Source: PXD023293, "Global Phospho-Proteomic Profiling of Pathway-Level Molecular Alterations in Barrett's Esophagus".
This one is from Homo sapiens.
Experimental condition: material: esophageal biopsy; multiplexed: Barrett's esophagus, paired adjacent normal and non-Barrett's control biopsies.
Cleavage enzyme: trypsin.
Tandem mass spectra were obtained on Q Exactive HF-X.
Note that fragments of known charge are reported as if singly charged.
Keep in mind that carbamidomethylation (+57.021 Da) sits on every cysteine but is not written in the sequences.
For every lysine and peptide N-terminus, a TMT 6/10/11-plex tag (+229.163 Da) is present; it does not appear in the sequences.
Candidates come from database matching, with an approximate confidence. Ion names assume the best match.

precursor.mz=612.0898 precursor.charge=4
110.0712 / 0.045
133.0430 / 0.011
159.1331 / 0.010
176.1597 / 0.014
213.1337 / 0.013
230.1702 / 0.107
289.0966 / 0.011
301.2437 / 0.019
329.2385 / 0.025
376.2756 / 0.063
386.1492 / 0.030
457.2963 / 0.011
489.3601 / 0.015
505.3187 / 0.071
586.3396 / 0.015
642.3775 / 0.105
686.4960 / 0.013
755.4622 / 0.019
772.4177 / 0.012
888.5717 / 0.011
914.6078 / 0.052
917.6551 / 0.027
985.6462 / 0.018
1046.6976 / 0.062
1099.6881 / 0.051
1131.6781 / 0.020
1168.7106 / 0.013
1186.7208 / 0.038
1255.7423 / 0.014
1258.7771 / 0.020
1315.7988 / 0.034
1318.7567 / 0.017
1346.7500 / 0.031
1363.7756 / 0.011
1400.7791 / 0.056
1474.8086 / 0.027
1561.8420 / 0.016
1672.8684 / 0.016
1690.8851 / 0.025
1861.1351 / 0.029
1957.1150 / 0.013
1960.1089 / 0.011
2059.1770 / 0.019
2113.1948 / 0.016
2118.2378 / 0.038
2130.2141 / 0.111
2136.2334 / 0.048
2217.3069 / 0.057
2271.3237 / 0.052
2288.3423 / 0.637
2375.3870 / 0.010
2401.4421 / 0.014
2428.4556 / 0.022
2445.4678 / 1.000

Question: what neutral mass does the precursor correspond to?
2444.330 Da, obtained as 4 × (m/z − 1.00728).

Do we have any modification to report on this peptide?
No, none to report.

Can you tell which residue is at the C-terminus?
K (lysine).

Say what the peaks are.
376.2756 is y1, 505.3187 is y2, 642.3775 is y3, 755.4622 is y4, 686.4960 is b2, 914.6078 is b4, 985.6462 is b5, 1099.6881 is b6, 1186.7208 is b7, 1346.7500 is b8, 1474.8086 is b9, 1561.8420 is b10, 1690.8851 is b11, 1168.7106 is b7-18, 772.4177 is b10-18^2, 1672.8684 is b11-18, 1318.7567 is a8, 110.0712 is Imm-H, 133.0430 is Imm-C(cam), 230.1702 is intact tag

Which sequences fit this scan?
{"KVLDANSCQSELHEK": 0.95}